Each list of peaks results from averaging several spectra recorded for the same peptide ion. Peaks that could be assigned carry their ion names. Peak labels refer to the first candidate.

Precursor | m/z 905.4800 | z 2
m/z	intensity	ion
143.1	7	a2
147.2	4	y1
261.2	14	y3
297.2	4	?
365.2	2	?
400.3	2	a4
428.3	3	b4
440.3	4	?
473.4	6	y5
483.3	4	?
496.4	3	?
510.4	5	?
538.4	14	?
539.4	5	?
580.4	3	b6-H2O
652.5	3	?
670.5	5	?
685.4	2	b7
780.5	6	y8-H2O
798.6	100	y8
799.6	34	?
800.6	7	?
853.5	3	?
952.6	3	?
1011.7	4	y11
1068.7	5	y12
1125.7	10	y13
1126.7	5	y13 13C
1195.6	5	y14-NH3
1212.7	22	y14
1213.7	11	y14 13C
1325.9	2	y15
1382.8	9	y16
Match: GLEQGISGGGGVPPMLVGGK, 99%
PTMs: none; Theoretical neutral mass: 1808.9455 Da; Intensity explained: 70%; Cleavages seen: 10 of 19; Stretches of unproven order: G1-Q4, G10-V12, P13-M15, L16-V17

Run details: The biological source of the sample is Zea mays. The method of fragmentation was HCD. Fragment masses are of low resolution, good to about 0.5 m/z.